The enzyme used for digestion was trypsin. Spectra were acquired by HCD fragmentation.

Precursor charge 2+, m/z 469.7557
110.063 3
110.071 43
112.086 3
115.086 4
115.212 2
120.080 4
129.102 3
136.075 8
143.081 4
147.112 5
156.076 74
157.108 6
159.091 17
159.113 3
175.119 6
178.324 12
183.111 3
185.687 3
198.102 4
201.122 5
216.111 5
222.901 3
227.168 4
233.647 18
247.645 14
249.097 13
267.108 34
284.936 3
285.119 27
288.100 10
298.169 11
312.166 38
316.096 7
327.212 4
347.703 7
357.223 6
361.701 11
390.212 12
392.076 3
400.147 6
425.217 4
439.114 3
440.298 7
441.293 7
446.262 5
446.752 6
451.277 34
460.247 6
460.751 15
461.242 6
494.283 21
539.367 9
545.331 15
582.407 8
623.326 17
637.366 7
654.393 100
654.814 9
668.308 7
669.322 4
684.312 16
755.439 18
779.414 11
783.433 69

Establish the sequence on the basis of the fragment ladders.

The neutral mass is 937.497 Da for the 2+ precursor at m/z 469.7557.

Reading from the C-terminal end, the y series starts at water plus a proton (19.018):
y1 156.076: +137.058 = H
y2 285.119: +129.043 = E
y3 400.147: +115.028 = D
From: last y ion; to: whole peptide (MH+); difference: 538.36 = residues left unassigned

b ladder, read from the N-terminal end, beginning with a proton (1.007):
b? 327.212: +326.205 = residues left unassigned
b? 440.298: +113.086 = L/I
b? 539.367: +99.069 = V
b? 654.393: +115.026 = D
b? 783.433: +129.040 = E
The whole peptide (MH+ - H2O) lies 137.06 above the last b ion, matching H

These singly charged ions give only part of the sequence: [326.205]LVDEH. L = Leu or Ile.

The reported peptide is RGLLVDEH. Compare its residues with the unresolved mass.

RGL weighs 326.207, for the gap of 326.205.
The whole peptide comes to 937.498 Da, against 937.497 measured.

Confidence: confident
Peak annotations:
| m/z | ion |
|---|---|
| 156.076 | y(1) |
| 285.119 | y(2) |
| 400.147 | y(3) |
| 327.212 | b(3) |
| 440.298 | b(4) |
| 539.367 | b(5) |
| 654.393 | b(6) |
| 783.433 | b(7) |
| 267.108 | y(2)-H2O |
| 637.366 | b(6)-NH3 |
| 755.439 | a(7) |
| 460.751 | p-H2O++ |
| 461.242 | p-NH3++ |
| 110.071 | immonium H |
| 112.086 | immonium R-NH3 |